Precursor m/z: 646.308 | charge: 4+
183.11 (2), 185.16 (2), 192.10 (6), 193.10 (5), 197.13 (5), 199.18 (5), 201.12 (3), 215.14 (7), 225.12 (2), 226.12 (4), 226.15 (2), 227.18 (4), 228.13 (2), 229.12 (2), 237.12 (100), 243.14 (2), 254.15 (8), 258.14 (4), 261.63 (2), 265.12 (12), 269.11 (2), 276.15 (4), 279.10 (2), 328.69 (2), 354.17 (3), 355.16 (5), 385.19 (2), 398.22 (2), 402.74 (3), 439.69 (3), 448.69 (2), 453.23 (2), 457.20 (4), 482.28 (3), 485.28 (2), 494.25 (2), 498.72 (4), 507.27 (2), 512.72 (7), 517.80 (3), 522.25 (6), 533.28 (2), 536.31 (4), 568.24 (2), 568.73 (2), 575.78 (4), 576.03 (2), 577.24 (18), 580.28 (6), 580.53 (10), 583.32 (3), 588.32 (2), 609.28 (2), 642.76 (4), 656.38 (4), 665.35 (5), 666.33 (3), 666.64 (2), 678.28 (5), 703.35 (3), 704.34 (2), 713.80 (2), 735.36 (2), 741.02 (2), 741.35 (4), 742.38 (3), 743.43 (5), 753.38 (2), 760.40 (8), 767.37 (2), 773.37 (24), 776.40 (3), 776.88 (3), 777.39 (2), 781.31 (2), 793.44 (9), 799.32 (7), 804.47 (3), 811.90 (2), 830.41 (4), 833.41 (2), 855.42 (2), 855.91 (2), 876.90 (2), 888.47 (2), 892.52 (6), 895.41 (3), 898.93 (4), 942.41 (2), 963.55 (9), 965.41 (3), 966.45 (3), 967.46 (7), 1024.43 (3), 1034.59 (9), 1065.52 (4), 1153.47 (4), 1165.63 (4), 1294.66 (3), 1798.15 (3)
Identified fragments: 237.12 -> a2; 773.37 -> y21(3+); 265.12 -> b2; 580.53 -> y21(4+)+i; 793.44 -> y6; 963.55 -> y8; 1034.59 -> y9; 254.15 -> int. PGV; 760.40 -> y13(2+); 967.46 -> y17(2+); 215.14 -> int. LE-CO; 892.52 -> y7; 580.28 -> y21(4+); 522.25 -> int. PGVMH; 355.16 -> int. PQE; 665.35 -> y5; 1165.63 -> y10; 898.93 -> y16(2+); 226.12 -> int. PQ; 258.14 -> y2-H2O; 741.35 -> y20(3+)+i; 536.31 -> y4; 276.15 -> y2; 517.80 -> y9(2+); 1294.66 -> y11; 482.28 -> y8(2+); 583.32 -> y10(2+); 703.35 -> y12-NH3(2+); 385.19 -> int. PGVM; 243.14 -> int. LE; 855.42 -> y15(2+); 225.12 -> int. LE-H2O; 507.27 -> y13(3+); 741.02 -> y20(3+); 609.28 -> int. PGVMHS; 269.11 -> int. MH; 942.41 -> b9-H2O; 811.90 -> y14(2+)
Leading candidate: TYPGVMHSSCPQEMAAVKEFLEK
Chance of being right: 99%
PTMs: none; Formula: C113H176N28O35S3; Explained intensity: 60%; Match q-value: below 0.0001; Source protein: Acyl-protein thioesterase 2 (LYPLA2, O95372); Species: Homo sapiens; Residues whose order the peaks leave open: T1-Y2, G4-M6, P11-Q12, F20-L21, E22-K23

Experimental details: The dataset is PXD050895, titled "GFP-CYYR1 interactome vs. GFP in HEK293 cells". Organism: Homo sapiens. Cleavage enzyme: trypsin. Mass spectrometer Q Exactive HF-X, fragmentation HCD.